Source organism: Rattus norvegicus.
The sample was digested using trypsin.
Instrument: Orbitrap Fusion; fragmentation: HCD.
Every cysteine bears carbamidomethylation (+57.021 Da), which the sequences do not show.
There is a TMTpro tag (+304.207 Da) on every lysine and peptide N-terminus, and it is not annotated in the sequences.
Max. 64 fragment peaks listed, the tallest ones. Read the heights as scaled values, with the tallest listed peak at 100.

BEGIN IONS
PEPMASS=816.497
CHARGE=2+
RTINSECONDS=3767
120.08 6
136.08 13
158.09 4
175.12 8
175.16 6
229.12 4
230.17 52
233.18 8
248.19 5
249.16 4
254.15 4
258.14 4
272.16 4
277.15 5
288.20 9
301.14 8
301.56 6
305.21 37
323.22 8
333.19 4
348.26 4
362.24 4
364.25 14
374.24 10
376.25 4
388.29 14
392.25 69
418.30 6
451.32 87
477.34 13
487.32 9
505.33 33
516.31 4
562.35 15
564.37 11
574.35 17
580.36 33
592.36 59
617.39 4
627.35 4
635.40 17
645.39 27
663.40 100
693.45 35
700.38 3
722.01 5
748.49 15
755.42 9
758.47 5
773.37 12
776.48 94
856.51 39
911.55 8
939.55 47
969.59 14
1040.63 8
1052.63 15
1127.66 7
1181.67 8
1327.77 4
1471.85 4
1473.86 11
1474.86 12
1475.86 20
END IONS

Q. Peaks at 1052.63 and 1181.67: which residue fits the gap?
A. Subtraction gives 129.04, which matches the residue mass of glutamate (E) (129.04).

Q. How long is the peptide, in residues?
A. The peptide has 9 residues.

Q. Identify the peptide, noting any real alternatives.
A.
1. SLSAIYLEK - 99%

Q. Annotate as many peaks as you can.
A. 136.08 immonium Y | 249.16 internal IY-28 | 254.15 internal LSA-18 | 272.16 internal LSA | 277.15 internal IY | 305.21 intact tag | 364.25 a1 | 392.25 b1 | 451.32 y1 | 477.34 a2 | 487.32 b2-18 | 505.33 b2 | 562.35 y2-18 | 564.37 a3 | 574.35 b3-18 | 580.36 y2 | 592.36 b3 | 635.40 a4 | 645.39 b4-18 | 663.40 b4 | 693.45 y3 | 748.49 a5 | 758.47 b5-18 | 776.48 b5 | 856.51 y4 | 911.55 a6 | 939.55 b6 | 969.59 y5 | 1040.63 y6 | 1052.63 b7 | 1127.66 y7 | 1181.67 b8

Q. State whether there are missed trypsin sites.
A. No.

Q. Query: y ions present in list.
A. y1, y2, y3, y4, y5, y6 and y7.